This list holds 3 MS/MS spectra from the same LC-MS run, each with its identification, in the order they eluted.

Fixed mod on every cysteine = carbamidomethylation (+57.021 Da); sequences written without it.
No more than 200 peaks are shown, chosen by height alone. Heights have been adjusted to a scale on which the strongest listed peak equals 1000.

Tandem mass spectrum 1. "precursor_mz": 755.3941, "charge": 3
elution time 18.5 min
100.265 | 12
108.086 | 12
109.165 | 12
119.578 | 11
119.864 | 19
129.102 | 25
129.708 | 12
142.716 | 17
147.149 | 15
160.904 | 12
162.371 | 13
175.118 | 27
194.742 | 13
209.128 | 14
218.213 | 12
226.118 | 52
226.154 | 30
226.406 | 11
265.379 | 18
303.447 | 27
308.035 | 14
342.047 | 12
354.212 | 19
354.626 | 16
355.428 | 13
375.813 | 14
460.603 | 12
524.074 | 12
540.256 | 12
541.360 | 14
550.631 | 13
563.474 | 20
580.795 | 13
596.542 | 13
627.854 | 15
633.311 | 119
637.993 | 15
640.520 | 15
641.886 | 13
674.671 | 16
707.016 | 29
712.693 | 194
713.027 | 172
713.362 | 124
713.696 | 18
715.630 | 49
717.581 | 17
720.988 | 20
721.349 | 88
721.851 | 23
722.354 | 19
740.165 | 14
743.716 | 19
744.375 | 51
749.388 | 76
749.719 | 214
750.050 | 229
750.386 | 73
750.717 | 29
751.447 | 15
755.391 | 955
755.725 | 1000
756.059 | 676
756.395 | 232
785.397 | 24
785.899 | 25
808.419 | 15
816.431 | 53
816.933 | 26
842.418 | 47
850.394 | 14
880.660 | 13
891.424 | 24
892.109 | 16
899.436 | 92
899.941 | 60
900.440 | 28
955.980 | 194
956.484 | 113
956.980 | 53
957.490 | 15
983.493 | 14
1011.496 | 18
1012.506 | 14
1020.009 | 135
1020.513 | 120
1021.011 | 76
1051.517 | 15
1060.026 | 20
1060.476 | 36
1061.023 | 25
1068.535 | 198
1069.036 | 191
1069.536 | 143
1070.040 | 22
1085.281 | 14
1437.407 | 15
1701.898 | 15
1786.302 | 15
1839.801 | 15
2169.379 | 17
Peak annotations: y1 175.118, y5 633.311, y9 1060.476, y12++ 721.349, y13++ 785.397, y14++ 842.418, y15++ 899.436, y16++ 955.980, y17++ 1020.009, y18++ 1068.535, y18+++ 712.693, b2 226.154, b3 354.212, b14++ 816.431, y17-NH3++ 1011.496, y18-NH3++ 1060.026, b2-NH3 209.128, prec-H2O+++ 749.388, prec-NH3+++ 749.719, prec+++ 755.391, int(PQ) 226.118, y18+++ isotope 713.027, y18+++ 2nd isotope 713.362, y18+++ 3rd isotope 713.696, y12++ isotope 721.851, y12++ 2nd isotope 722.354, prec-NH3+++ isotope 750.050, prec-NH3+++ 2nd isotope 750.386, prec-NH3+++ 3rd isotope 750.717, prec+++ isotope 755.725, prec+++ 2nd isotope 756.059, prec+++ 3rd isotope 756.395, y13++ isotope 785.899, b14++ isotope 816.933, y15++ isotope 899.941, y15++ 2nd isotope 900.440, y16++ isotope 956.484, y16++ 2nd isotope 956.980, y16++ 3rd isotope 957.490, y17++ isotope 1020.513, y17++ 2nd isotope 1021.011, y18++ isotope 1069.036, y18++ 2nd isotope 1069.536, y18++ 3rd isotope 1070.040
Top candidate: KPQLNNKPQRPSQN[+0.9840]GCQIR (confidence 95%)

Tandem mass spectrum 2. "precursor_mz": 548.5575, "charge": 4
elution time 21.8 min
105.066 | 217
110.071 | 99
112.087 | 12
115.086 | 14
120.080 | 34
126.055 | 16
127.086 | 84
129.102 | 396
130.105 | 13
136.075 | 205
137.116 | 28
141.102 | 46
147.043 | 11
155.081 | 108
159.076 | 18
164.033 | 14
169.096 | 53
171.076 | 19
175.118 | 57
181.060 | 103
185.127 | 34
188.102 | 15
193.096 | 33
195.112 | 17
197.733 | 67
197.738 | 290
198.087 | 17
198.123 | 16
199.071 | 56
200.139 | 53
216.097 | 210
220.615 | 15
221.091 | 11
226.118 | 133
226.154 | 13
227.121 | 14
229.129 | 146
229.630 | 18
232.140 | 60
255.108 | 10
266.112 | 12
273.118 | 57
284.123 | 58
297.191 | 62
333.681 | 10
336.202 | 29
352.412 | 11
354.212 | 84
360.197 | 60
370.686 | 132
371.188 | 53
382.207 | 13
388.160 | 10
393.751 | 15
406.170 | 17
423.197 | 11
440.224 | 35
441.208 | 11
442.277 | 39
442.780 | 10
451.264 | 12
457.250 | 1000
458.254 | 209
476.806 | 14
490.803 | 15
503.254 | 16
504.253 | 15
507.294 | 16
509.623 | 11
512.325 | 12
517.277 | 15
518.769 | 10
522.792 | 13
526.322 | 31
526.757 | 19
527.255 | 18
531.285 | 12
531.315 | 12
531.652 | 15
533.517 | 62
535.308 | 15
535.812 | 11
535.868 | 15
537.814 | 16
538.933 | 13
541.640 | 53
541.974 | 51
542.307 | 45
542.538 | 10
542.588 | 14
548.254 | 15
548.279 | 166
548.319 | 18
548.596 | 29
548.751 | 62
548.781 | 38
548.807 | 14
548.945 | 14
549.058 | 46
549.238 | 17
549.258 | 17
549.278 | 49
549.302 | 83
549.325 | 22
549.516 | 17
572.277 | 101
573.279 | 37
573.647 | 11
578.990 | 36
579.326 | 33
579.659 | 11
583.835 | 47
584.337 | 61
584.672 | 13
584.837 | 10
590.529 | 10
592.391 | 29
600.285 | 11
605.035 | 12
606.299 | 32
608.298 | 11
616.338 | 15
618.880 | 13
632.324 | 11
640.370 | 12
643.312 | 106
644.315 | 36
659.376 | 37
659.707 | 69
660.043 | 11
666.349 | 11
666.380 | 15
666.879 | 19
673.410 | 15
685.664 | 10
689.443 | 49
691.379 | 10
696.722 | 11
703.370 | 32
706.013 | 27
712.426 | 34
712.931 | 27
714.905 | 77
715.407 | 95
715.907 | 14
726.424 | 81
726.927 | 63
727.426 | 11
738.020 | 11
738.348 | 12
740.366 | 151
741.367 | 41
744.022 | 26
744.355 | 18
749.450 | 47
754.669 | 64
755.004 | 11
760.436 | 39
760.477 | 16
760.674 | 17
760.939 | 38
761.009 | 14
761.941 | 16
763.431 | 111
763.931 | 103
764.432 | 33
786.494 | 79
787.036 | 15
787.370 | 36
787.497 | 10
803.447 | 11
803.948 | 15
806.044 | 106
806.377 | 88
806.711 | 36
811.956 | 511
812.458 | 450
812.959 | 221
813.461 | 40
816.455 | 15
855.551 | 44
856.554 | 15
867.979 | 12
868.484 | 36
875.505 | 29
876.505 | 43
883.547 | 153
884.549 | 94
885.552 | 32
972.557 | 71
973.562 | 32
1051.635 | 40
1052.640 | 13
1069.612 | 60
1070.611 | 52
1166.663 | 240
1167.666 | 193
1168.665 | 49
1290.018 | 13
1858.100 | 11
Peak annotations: y1 175.118, y2 232.140, y3 360.197, y4 457.250, y4++ 229.129, y5 572.277, y6 643.312, y7 740.366, y7++ 370.686, y12++ 666.380, y13++ 714.905, y14++ 763.431, y15++ 811.956, y15+++ 541.640, y16+++ 584.337, y18+++ 640.370, y19+++ 659.376, b2 216.097, b3 273.118, b5 441.208, b7 666.349, b7++ 333.681, b8++ 382.207, b14++ 726.424, b17++ 867.979, b17+++ 578.990, y4-NH3 440.224, y4-NH3++ 220.615, y10-NH3++ 531.285, y15-NH3++ 803.447, b2-H2O 198.087, b2-NH3 199.071, b3-H2O 255.108, b5-H2O 423.197, a2 188.102, int(GP-CO) 127.086, int(PA-CO) 141.102, int(GP) 155.081, int(PA) 169.096, int(PP) 195.112, int(PQ-CO) 198.123, int(AK) 200.139, int(PQ) 226.118, int(KP) 226.154, int(PAD) 284.123, int(PAK) 297.191, int(GPAK) 354.212, int(PRKPL) 592.391, int(PPPPRK) 673.410, int(PPRKPL) 689.443, R-NH3 immonium 112.087, int(PQ) isotope 227.121, y4++ isotope 229.630, y7++ isotope 371.188, y4 isotope 458.254, y15+++ isotope 541.974, y15+++ 2nd isotope 542.307, y5 isotope 573.279, b17+++ isotope 579.326, b17+++ 2nd isotope 579.659, y16+++ isotope 584.672, y6 isotope 644.315, y19+++ isotope 659.707, y19+++ 2nd isotope 660.043, y12++ isotope 666.879, y13++ isotope 715.407, y13++ 2nd isotope 715.907, b14++ isotope 726.927, b14++ 2nd isotope 727.426, y7 isotope 741.367, y14++ isotope 763.931, y14++ 2nd isotope 764.432, y15-NH3++ isotope 803.948, y15++ isotope 812.458, y15++ 2nd isotope 812.959, y15++ 3rd isotope 813.461
Top candidate: SQGPAKPPPPRKPLPADPQGR (confidence 99%)

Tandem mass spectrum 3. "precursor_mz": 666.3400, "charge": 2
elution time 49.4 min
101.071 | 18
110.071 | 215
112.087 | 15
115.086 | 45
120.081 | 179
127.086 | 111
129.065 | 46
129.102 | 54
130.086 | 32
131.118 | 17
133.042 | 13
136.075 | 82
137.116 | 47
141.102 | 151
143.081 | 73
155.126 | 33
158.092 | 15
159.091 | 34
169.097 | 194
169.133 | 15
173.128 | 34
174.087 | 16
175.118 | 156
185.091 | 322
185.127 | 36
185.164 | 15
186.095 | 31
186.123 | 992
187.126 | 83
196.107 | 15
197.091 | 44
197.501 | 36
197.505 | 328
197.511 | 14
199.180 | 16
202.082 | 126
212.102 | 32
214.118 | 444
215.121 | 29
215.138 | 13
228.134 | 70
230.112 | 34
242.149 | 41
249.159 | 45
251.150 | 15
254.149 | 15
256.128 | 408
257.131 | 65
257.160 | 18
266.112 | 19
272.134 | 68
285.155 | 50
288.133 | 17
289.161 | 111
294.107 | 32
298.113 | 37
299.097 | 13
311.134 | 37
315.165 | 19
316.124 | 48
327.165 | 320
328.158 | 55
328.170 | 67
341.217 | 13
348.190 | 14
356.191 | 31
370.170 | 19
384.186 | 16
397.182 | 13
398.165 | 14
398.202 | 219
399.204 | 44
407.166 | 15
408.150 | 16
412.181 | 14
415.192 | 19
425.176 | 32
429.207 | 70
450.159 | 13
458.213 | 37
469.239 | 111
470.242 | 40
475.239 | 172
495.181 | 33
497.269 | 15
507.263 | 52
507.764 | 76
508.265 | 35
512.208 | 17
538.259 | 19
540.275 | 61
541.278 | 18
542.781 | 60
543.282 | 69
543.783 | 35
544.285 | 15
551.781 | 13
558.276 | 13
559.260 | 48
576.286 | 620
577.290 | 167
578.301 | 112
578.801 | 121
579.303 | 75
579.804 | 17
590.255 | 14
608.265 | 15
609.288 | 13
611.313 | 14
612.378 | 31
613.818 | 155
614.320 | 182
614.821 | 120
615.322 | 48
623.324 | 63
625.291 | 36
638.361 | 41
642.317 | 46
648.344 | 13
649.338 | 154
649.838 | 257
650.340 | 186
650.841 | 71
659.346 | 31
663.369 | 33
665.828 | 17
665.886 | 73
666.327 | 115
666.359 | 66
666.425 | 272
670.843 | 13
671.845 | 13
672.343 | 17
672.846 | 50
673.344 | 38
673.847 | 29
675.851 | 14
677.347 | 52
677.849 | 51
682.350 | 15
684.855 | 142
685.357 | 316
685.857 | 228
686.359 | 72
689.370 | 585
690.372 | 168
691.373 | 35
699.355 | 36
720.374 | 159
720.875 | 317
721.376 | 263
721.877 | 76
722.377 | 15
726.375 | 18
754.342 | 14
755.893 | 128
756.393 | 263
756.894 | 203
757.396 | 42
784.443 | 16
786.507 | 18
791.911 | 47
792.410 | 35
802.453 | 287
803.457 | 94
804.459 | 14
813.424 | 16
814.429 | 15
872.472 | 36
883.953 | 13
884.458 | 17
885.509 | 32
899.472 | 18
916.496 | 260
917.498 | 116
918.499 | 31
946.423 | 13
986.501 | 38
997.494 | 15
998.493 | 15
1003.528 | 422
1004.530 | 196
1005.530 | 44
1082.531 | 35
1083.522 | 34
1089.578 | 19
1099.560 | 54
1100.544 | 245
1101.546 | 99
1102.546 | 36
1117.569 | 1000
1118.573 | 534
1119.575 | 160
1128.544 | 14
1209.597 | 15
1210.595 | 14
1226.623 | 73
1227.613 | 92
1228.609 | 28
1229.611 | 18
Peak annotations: y1 175.118, y2 289.161, y3 475.239, y4 576.286, y5 689.370, y6 802.453, y7 916.496, y8 1003.528, y9 1117.569, b2 214.118, b3 328.158, b4 415.192, b6 642.317, y1-NH3 158.092, y2-NH3 272.134, y3-NH3 458.213, y4-H2O 558.276, y4-NH3 559.260, y5-NH3 672.343, y6-H2O 784.443, y7-NH3 899.472, y8-NH3 986.501, y9-H2O 1099.560, y9-NH3 1100.544, b2-H2O 196.107, b2-NH3 197.091, b3-NH3 311.134, b4-H2O 397.182, b4-NH3 398.165, b5-NH3 512.208, b6-NH3 625.291, a2 186.123, a6 614.320, int(NS-CO) 174.087, int(NS) 202.082, int(IT) 215.138, int(NL) 228.134, int(TW) 288.133, int(NSN-H2O) 298.113, int(SNL) 315.165, int(NSN) 316.124, int(NLI) 341.217, int(NSNL) 429.207, R-NH3 immonium 112.087, W immonium 159.091, a2 isotope 187.126, b2 isotope 215.121, y4 isotope 577.290, a6 isotope 615.322, y5-NH3 isotope 673.344, y5 isotope 690.372, y5 2nd isotope 691.373, y6 isotope 803.457, y6 2nd isotope 804.459, y7 isotope 917.498, y7 2nd isotope 918.499, y8 isotope 1004.530, y8 2nd isotope 1005.530, y9-NH3 isotope 1101.546, y9-NH3 2nd isotope 1102.546, y9 isotope 1118.573, y9 2nd isotope 1119.575
Top candidate: NVNSNLITWNR selected as M+1 (confidence 90%)

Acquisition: Sample origin: Homo sapiens. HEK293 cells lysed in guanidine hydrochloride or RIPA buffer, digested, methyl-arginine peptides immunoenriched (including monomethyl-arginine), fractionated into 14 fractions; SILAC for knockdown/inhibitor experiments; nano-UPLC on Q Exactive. Recorded for this sample: strain: HEK293; material: cells; method: SILAC labelling; fraction: 12. Cleaved with trypsin. Fragmentation was carried out by HCD.